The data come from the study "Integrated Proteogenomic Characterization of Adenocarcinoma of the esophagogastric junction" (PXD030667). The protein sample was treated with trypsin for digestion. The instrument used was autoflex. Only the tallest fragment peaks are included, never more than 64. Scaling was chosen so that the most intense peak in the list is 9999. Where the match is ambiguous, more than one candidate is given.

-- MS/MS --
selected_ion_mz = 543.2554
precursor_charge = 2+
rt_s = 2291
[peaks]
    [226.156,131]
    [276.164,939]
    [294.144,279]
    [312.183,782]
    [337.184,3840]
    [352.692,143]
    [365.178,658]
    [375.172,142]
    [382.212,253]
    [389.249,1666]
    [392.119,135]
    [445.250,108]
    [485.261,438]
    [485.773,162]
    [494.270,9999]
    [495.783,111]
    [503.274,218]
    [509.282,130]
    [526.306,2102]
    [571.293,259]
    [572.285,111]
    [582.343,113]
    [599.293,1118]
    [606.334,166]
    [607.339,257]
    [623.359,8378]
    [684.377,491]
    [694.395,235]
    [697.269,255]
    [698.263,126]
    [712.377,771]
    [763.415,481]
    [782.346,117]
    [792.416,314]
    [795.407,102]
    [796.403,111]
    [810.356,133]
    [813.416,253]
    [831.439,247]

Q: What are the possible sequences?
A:
#1 [-17.0265]-QLS[+79.9663]APHITR, probability 0.99

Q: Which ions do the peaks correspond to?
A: 276.164 y2; 294.144 b3-H3PO4; 312.183 y5²⁺; 365.178 b4-H3PO4; 382.212 y7-H3PO4²⁺; 389.249 y3; 392.119 b3; 494.270 parent-H3PO4²⁺; 509.282 y4-NH3; 526.306 y4; 599.293 b6-H3PO4; 606.334 y5-NH3; 623.359 y5; 694.395 y6; 697.269 b6; 712.377 b7-H3PO4; 763.415 y7-H3PO4; 810.356 b7; 813.416 b8-H3PO4

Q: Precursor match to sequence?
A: A theoretical m/z of 543.2606 puts the error at -9.6 ppm.